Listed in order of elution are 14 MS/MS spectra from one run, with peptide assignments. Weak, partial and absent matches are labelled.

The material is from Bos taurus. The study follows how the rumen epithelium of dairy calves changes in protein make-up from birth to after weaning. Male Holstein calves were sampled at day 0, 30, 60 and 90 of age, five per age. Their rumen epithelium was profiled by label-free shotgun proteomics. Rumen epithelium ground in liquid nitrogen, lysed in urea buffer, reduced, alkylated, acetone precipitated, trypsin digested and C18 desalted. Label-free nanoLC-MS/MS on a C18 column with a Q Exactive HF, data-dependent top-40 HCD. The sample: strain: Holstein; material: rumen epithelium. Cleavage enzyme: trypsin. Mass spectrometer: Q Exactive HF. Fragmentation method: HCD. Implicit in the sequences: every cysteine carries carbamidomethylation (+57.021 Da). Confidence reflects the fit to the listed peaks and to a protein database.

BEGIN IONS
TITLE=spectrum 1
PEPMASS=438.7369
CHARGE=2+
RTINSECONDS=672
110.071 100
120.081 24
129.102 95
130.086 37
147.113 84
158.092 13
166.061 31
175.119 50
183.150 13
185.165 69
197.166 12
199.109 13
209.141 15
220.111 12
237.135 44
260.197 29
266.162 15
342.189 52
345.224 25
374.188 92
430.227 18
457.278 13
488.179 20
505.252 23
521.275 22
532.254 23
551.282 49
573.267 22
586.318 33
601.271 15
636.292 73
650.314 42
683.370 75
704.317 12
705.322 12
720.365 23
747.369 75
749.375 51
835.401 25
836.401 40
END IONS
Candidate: RPYDIGR (confidence 0.85)
Calculated monoisotopic mass: 875.4613 Da | Mass error: -2.4 ppm | Measured neutral mass: 875.459 Da
Explained peaks:
y1	175.119
b2-NH3	237.135
y3	345.224
y6	720.365
b4	532.254
prec-NH3²⁺	430.227
y1-NH3	158.092

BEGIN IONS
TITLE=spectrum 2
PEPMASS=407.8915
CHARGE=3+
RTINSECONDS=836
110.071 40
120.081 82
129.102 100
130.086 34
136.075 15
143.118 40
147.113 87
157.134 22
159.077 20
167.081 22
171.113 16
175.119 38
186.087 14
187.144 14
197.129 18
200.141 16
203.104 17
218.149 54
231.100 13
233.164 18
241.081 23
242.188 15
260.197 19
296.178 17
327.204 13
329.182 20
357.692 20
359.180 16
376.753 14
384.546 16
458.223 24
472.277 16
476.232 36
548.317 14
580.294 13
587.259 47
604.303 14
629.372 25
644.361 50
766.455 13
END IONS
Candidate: APGTEAAHVQLK (confidence 0.90)
Calculated monoisotopic mass: 1220.6513 Da | Mass error: +1.1 ppm | Measured neutral mass: 1220.653 Da
Explained peaks:
y1-H2O	129.102
y1	147.113
imm. H	110.071
y1-NH3	130.086
y2	260.197
y2-H2O	242.188
y7	766.455

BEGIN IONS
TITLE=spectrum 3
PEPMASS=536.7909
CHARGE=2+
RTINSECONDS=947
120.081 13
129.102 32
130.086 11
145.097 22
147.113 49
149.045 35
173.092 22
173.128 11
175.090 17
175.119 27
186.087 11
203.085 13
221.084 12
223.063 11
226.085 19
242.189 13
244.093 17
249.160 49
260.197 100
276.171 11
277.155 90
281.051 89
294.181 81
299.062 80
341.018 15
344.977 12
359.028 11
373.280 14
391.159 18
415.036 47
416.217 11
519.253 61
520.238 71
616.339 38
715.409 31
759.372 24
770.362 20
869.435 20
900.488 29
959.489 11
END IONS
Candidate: TAGQVAEQLR (confidence 0.90)
Calculated monoisotopic mass: 1071.5673 Da | Mass error: -0.0 ppm | Measured neutral mass: 1071.567 Da
Explained peaks:
y5	616.339
y6	715.409
y8	900.488
y1	175.119
b2	173.092
a2	145.097

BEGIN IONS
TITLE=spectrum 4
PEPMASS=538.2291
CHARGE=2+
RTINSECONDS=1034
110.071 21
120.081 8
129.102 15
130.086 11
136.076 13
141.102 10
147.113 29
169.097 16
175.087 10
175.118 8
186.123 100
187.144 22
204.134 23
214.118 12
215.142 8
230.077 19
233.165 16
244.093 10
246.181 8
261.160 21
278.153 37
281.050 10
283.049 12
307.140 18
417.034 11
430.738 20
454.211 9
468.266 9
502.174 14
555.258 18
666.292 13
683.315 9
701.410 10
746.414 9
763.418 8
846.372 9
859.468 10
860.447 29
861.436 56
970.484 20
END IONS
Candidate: DNYQTFCK (confidence 0.99)
Calculated monoisotopic mass: 1074.4440 Da | Mass error: -0.4 ppm | Measured neutral mass: 1074.444 Da
Explained peaks:
y1	147.113
b2	230.077
y4	555.258
y2	307.140
y1-H2O	129.102
y5-NH3	666.292
imm. Y	136.076
y1-NH3	130.086
y6	846.372
y5	683.315
y3	454.211
imm. F	120.081

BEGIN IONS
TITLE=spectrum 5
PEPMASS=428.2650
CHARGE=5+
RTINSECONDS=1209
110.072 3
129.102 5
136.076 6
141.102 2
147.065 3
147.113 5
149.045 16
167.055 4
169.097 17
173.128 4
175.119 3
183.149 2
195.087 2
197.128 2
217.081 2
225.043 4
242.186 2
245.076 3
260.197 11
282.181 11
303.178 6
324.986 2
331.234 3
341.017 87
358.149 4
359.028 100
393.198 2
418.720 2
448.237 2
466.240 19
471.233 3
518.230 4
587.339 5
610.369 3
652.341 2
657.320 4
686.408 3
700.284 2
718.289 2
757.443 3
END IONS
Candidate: RRLLM[+15.9949]LLIALGLTQGDPLK (confidence 0.30); KPILKPNKPLILANHVGER (confidence 0.25)
Another sequence also explains some of the peaks.
Measured neutral mass: 2136.289 Da
Explained peaks for the first candidate:
y2	260.197
y1	147.113
y1-H2O	129.102
b5	686.408
y2-H2O	242.186

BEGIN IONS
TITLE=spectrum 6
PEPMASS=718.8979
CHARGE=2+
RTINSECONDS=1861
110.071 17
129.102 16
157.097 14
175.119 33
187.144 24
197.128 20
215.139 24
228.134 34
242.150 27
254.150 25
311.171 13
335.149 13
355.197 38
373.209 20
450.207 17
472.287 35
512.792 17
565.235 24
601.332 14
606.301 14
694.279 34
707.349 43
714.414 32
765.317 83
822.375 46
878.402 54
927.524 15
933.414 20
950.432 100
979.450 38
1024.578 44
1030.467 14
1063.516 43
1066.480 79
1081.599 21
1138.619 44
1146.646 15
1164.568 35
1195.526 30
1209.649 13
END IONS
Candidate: GVAAGGPGGVLEPVTR (confidence 0.99)
Calculated monoisotopic mass: 1435.7783 Da | Mass error: +2.0 ppm | Measured neutral mass: 1435.781 Da
Explained peaks:
y12	1138.619
y10	1024.578
y4	472.287
b3	228.134
y1	175.119
y6	714.414
y11	1081.599
y10²⁺	512.792
a2	129.102
y9	927.524
b2	157.097
b9-H2O	606.301
y5	601.332
y13	1209.649
int PGGV	311.171
Further peaks fit a co-eluting peptide: AGLESTLAETECR [z=2] - b3 242.150, y2 335.149, y4 565.235, y5 694.279, y6 765.317, y7 878.402, y8 979.450, y9 1066.480, y10 1195.526

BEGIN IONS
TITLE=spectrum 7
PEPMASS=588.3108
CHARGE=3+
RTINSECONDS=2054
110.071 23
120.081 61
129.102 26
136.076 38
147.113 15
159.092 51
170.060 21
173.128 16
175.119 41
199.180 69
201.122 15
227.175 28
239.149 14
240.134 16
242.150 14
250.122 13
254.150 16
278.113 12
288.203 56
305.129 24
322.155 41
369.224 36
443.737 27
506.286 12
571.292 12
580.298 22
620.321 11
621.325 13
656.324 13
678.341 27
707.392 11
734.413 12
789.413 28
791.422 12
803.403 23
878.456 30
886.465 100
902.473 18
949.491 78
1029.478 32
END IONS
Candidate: WYASLQKPPWHPPR (confidence 0.90)
Calculated monoisotopic mass: 1761.9103 Da | Mass error: +0.1 ppm | Measured neutral mass: 1761.911 Da
Explained peaks:
y7	886.465
imm. W	159.092
y1	175.119
a2	322.155
imm. Y	136.076
y3	369.224
y6	789.413
y7²⁺	443.737
imm. H	110.071
y4	506.286
b10-H2O²⁺	620.321
y12²⁺	707.392

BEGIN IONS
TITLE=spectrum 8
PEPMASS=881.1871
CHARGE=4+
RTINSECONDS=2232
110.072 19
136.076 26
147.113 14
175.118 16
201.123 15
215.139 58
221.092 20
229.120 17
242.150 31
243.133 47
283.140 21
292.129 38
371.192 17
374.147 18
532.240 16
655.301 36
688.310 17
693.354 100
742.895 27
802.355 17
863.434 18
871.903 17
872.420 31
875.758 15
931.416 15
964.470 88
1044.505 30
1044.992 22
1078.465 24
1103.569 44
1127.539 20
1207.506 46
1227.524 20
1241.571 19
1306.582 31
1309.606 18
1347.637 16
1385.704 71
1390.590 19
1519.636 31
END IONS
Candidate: IEPSSSHVAEGQTLDLNCVVPGQPHAQVTWHK (confidence 0.60)
Measured neutral mass: 3520.719 Da
Explained peaks:
y12²⁺	693.354
y12	1385.704
a2	215.139
b2	243.133
y9	1103.569
b13-NH3	1306.582
y13²⁺	742.895
int PGQ	283.140
imm. H	110.072
y15-H2O²⁺	863.434
int NCV	374.147
y1	147.113

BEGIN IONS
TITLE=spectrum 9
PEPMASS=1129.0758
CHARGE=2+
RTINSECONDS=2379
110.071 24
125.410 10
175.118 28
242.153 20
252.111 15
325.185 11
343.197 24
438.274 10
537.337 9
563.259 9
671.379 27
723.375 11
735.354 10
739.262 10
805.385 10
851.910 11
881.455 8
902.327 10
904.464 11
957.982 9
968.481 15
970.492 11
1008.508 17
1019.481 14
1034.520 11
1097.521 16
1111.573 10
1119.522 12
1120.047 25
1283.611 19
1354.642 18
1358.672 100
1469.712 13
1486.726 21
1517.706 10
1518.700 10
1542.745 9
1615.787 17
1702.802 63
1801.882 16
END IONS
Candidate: LQTLVSEQPNKDVLEQMER (confidence 0.99)
Calculated monoisotopic mass: 2256.1420 Da | Mass error: -2.2 ppm | Measured neutral mass: 2256.137 Da
Explained peaks:
y11	1358.672
y14	1702.802
y1	175.118
b3	343.197
y12	1486.726
b2	242.153
y13	1615.787
y17²⁺	1008.508
y15	1801.882
y8	1019.481
y12-NH3	1469.712
y7	904.464
b3-H2O	325.185
y14²⁺	851.910
y12-NH3²⁺	735.354
y6	805.385
b4-H2O	438.274
b5-H2O	537.337
y16²⁺	957.982
y4	563.259

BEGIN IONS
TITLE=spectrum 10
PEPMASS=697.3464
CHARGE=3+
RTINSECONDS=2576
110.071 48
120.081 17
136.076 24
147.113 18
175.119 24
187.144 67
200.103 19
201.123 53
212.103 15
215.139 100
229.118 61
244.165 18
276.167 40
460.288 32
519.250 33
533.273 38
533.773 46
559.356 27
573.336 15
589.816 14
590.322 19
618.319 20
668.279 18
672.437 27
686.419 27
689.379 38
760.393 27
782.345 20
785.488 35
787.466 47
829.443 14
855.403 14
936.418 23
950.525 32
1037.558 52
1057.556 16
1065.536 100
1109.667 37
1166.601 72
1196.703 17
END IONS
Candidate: IETDHWPGPPSLAAVGADTR (confidence 0.90)
Calculated monoisotopic mass: 2089.0229 Da | Mass error: -2.6 ppm | Measured neutral mass: 2089.017 Da
Explained peaks:
a2	215.139
imm. H	110.071
y2	276.167
y5	519.250
y8	760.393
y1	175.119
b8	936.418
b6	782.345
y6	618.319
y11	1057.556
Further peaks fit a co-eluting peptide: VEESYDLVATLR [z=2] - b2 229.118, y4 460.288, y5 559.356, y6 672.437, y7 787.466, y8 950.525, y9 1037.558, y10 1166.601

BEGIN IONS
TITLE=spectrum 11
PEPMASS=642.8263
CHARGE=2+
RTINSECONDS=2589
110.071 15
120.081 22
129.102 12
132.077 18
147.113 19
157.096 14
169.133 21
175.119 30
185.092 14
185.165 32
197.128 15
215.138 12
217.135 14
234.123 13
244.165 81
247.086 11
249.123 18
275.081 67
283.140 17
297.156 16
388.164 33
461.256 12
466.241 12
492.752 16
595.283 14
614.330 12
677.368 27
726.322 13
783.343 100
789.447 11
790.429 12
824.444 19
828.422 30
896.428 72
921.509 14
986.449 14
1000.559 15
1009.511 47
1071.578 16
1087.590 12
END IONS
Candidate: NFQAFGQLTMK (confidence 0.80)
Measured neutral mass: 1283.638 Da
Explained peaks:
y6	677.368
imm. F	120.081
y1	147.113
y7	824.444
a2	234.123
y1-H2O	129.102
Further peaks fit a co-eluting peptide: NCLLGMEFSGR [z=2] - y1 175.119, b2 275.081, b3 388.164, y4 466.241, y5 595.283, y6 726.322, y7 783.343, y8 896.428, y9 1009.511

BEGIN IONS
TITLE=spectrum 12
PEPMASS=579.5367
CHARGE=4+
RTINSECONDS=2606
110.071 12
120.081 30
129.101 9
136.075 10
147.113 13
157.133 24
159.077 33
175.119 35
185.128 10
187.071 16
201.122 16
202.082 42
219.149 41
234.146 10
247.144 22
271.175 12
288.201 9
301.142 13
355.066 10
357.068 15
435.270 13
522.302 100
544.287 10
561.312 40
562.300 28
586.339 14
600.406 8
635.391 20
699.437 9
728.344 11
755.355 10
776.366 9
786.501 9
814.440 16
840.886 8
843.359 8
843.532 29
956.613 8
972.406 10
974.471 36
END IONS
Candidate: FVLQDGAHHMVDSNEISFIR (confidence 0.90)
Calculated monoisotopic mass: 2314.1165 Da | Mass error: +0.5 ppm | Measured neutral mass: 2314.118 Da
Explained peaks:
y4	522.302
a2	219.149
y1	175.119
imm. F	120.081
b2	247.144
y5	635.391
y3	435.270
imm. H	110.071
y2-NH3	271.175
y2	288.201
b14²⁺	776.366
b15²⁺	840.886
Further peaks fit a co-eluting peptide: SNLGSVVLQLK [z=2] - y1 147.113, b2 202.082, y5 600.406, y7 786.501, y8 843.532, y9 956.613

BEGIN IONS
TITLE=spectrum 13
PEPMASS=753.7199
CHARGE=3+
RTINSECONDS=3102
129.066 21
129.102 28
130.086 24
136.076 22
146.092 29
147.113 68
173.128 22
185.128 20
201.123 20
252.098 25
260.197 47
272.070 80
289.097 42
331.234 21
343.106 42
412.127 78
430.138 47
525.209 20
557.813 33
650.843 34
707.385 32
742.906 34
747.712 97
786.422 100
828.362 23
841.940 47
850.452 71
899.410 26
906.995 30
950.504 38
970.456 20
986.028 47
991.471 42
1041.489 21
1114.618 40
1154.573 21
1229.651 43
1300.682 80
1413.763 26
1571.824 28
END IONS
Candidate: QCASLQSAIADAEQRGELALK (confidence 0.99)
Calculated monoisotopic mass: 2258.1325 Da | Mass error: +2.4 ppm | Measured neutral mass: 2258.138 Da
Explained peaks:
y15²⁺	786.422
prec-H2O³⁺	747.712
b2-NH3	272.070
y12	1300.682
y16²⁺	850.452
y1	147.113
y2	260.197
y16-NH3²⁺	841.940
y19²⁺	986.028
b4-NH3	430.138
y11	1229.651
b3-NH3	343.106
b2	289.097
b19-H2O²⁺	991.471
y10	1114.618
y18²⁺	950.504
y12²⁺	650.843
y14²⁺	742.906
y10²⁺	557.813
y13²⁺	707.385
y17²⁺	906.995
y15	1571.824
y1-H2O	129.102
y13	1413.763
b17-H2O²⁺	899.410
y1-NH3	130.086
b8-H2O	828.362
int SL-CO	173.128
y3	331.234
int AI	185.128
int SL	201.123

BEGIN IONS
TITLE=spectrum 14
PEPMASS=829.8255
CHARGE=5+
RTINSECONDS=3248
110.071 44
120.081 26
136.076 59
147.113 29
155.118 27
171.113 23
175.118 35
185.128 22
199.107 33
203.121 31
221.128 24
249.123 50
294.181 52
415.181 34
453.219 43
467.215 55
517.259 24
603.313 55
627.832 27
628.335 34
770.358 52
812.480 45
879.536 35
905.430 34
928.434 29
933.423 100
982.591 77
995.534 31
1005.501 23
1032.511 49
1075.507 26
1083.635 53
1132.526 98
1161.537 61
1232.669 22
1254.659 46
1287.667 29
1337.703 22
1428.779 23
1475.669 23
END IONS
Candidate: VMDRPGNYVEPTIVTGLDHDASIVHTETFAPILYVFK (confidence 0.90)
Calculated monoisotopic mass: 4144.0980 Da | Mass error: -1.6 ppm | Measured neutral mass: 4144.091 Da
Explained peaks:
b8	933.423
b21-NH3²⁺	1132.526
b10	1161.537
imm. Y	136.076
b8²⁺	467.215
y2	294.181
b7	770.358
int TF	249.123
imm. H	110.071
y7	879.536
a8	905.430
int PT	199.107
a2	203.121
y27³⁺	995.534
y1	147.113
y23²⁺	1287.667
imm. F	120.081
int TF-CO	221.128
int GL	171.113
y12	1428.779